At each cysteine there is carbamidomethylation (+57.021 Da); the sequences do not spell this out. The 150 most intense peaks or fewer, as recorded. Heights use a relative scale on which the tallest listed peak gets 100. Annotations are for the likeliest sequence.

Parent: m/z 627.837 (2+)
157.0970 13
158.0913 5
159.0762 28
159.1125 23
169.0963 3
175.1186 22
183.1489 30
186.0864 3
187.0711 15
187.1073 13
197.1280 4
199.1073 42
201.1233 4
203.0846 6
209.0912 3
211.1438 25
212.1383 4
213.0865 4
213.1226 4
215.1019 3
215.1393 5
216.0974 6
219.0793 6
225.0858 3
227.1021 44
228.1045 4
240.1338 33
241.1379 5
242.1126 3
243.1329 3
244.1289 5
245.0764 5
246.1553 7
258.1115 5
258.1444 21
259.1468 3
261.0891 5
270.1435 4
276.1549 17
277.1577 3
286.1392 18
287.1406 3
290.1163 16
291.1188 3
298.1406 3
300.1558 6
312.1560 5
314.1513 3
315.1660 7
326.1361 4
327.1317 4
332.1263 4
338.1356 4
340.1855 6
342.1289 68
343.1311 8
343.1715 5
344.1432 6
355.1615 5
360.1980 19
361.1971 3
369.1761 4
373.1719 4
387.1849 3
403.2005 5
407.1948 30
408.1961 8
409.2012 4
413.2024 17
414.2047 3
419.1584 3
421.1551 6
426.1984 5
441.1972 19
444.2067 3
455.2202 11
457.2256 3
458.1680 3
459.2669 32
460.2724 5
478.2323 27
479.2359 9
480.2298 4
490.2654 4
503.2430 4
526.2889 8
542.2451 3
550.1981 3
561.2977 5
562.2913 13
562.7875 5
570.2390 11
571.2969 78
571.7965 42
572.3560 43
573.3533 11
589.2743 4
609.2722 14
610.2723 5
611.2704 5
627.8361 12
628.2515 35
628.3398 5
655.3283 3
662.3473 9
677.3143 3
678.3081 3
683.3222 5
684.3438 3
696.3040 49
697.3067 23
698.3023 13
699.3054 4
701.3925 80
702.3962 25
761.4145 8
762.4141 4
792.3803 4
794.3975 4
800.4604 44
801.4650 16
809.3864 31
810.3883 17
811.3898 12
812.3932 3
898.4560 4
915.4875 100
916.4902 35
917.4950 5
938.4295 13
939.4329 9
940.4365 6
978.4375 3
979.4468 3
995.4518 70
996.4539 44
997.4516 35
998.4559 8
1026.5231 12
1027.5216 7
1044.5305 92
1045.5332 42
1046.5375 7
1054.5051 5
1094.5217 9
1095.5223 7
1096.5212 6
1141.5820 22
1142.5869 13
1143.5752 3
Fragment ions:
ion	m/z
y8	915.4875
y9	1044.5305
y6	701.3925
y10++	571.2969
internal-PED	342.1289
y7	800.4604
internal-PE	227.1021
y5	572.3560
y9 M+1	1045.5332
y10++ M+1	571.7965
internal-PE-CO	199.1073
y8 M+1	916.4902
y4	459.2669
a2	183.1489
y6 M+1	702.3962
b2	211.1438
y1	175.1186
y10	1141.5820
internal-PEDV	441.1972
y3	360.1980
y7 M+1	801.4650
y10-H2O++	562.2913
internal-DV-CO	187.1073
y10 M+1	1142.5869
y9-H2O	1026.5231
precursor++	627.8361
internal-PEDVE	570.2390
internal-PED M+1	343.1311
y9 M+2	1046.5375
y2	246.1553
y9-H2O M+1	1027.5216
internal-EDV	344.1432
b3	340.1855
y3-NH3	343.1715
b6	683.3222
precursor++ M+1	628.3398
y8 M+2	917.4950
y1-NH3	158.0913
y10-H2O++ M+1	562.7875
internal-ED	245.0764
internal-EL-CO	215.1393
y4 M+1	460.2724
y8-NH3	898.4560
internal-PE M+1	228.1045
internal-EDV-H2O	326.1361
internal-DVEL	457.2256
internal-EL	243.1329
internal-DV	215.1019
internal-PE-H2O	209.0912
internal-NA	186.0864
a6	655.3283
First choice: LPEDVELVNAR (prob. 99%)
Modifications: none
Elemental formula: C54H91N15O19
Calculated monoisotopic mass: 1253.6616 Da
Matched intensity: 53%
Cleavages seen: 10 of 10
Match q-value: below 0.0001
Order not fixed by the main ion series: none
Likely co-fragmented peptide: ASVGEISMAMEK/2 at m/z 626.80, with b2 159.0762, b3 258.1444, y2 276.1549, b4 315.1660, y3 407.1948, b5 444.2067, y4 478.2323, y5 609.2722, y6 696.3040, y7 809.3864, y8 938.4295, y9 995.4518, y10 1094.5217

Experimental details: Organisms in this study: Alteromonas macleodii and Ruegeria pomeroyi DSS-3. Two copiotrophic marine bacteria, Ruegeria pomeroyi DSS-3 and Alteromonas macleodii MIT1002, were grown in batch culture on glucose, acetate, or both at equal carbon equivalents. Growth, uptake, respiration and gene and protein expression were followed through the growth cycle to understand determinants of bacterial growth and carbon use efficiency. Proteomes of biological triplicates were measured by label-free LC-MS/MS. The sample: strain: DSS-3; material: cells; medium: acetate. The protein sample was treated with trypsin for digestion. Note that the instrument was Orbitrap Fusion.